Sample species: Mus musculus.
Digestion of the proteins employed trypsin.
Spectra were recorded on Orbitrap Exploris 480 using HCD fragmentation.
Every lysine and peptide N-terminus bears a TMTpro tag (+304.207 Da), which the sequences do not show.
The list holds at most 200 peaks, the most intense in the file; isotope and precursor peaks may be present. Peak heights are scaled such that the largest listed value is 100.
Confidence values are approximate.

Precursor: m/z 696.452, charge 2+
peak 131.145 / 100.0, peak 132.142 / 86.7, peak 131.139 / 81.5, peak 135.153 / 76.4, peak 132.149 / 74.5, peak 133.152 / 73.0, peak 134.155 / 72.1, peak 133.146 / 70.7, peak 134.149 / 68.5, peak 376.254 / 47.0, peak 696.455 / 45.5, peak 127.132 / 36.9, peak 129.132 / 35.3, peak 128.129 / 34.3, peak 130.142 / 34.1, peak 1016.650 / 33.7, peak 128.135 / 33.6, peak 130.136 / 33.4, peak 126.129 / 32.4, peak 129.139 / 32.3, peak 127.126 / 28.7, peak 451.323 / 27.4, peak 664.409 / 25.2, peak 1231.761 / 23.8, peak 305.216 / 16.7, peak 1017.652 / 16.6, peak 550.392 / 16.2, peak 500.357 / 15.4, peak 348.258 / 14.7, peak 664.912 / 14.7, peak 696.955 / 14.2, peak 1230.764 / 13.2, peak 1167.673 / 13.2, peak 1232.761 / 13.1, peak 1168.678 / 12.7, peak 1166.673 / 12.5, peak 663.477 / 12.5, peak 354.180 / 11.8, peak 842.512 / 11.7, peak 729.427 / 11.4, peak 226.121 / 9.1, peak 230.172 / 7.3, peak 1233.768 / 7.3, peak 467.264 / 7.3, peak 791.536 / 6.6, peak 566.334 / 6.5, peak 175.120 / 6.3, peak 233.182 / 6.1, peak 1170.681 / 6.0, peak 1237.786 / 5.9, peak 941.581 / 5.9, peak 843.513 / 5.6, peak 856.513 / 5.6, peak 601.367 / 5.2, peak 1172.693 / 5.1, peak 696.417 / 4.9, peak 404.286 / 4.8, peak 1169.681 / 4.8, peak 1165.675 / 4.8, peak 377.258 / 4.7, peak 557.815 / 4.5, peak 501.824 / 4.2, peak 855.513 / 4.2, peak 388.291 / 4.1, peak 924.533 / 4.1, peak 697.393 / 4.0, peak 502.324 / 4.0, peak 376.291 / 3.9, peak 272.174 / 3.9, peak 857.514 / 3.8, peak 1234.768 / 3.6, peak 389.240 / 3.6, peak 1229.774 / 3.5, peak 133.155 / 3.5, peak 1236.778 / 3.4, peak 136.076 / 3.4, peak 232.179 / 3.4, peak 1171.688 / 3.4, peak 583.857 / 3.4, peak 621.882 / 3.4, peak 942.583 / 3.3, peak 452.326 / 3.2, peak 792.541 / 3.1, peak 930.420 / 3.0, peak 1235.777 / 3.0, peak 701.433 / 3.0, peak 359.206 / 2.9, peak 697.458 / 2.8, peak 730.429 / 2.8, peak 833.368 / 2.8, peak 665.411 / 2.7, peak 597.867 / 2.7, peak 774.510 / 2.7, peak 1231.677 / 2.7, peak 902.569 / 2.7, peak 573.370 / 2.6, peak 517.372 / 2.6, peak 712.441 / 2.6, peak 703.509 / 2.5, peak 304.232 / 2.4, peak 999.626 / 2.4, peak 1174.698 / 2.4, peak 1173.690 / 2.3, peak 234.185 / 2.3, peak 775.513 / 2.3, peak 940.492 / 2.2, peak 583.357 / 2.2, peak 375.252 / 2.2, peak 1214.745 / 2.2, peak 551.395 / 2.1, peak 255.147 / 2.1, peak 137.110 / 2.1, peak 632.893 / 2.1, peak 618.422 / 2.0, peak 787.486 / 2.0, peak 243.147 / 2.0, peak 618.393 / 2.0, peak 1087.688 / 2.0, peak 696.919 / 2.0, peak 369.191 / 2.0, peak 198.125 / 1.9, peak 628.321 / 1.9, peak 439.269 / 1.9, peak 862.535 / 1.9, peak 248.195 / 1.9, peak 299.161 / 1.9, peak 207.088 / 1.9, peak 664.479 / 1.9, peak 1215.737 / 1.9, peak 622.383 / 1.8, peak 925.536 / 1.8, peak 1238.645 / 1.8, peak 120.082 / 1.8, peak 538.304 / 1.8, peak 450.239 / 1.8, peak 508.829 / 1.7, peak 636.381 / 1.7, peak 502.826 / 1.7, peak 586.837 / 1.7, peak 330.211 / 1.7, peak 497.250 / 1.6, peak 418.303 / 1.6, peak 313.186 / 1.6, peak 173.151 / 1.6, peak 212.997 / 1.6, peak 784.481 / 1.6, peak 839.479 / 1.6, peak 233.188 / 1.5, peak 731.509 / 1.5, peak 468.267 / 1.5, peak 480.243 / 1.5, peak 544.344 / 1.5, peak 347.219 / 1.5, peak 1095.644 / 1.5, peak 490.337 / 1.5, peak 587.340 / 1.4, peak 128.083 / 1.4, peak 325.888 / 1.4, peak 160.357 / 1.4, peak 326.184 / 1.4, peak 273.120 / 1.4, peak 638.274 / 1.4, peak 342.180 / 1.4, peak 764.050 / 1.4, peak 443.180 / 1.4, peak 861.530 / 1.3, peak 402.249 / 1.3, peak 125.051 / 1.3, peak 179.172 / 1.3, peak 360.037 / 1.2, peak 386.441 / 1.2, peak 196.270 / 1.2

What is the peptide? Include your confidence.
* APQQLVK | very likely

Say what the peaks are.
reporter ion (126.13), reporter ion (127.13), reporter ion (127.13), reporter ion (128.13), reporter ion (128.14), reporter ion (129.13), reporter ion (129.14), reporter ion (130.14), reporter ion (130.14), reporter ion (131.14), reporter ion (131.15), reporter ion (132.14), reporter ion (132.15), reporter ion (133.15), reporter ion (133.15), reporter ion (133.16), reporter ion (134.15), reporter ion (134.16), reporter ion (135.15), whole tag (305.22), a(1) (348.26), int PQQ (354.18), b(1) (376.25), b(1) isotope (377.26), y(1) (451.32), y(1) isotope (452.33), int PQQL (467.26), int PQQL isotope (468.27), y(6)^2+ (508.83), y(2) (550.39), y(2) isotope (551.40), int PQQLV (566.33), a(3) (573.37), b(3)-H2O (583.36), b(3) (601.37), y(3) (663.48), y(3) isotope (664.48), p^2+ (696.46), p^2+ isotope (696.96), p^2+ 2nd isotope (697.46), a(4) (701.43), b(4) (729.43), b(4) isotope (730.43), y(4)-NH3 (774.51), y(4)-NH3 isotope (775.51), y(4) (791.54), y(4) isotope (792.54), b(5) (842.51), b(5) isotope (843.51), y(5)-NH3 (902.57), b(6) (941.58), b(6) isotope (942.58), y(6)-NH3 (999.63), y(6) (1016.65), y(6) isotope (1017.65)

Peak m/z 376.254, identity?
At m/z 376.254: b(1), corresponding to the first residue (A), charge 1+.

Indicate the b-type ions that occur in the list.
b1, b3, b4, b5 and b6.

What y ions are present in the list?
y1, y2, y3, y4 and y6.

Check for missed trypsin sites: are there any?
There are none.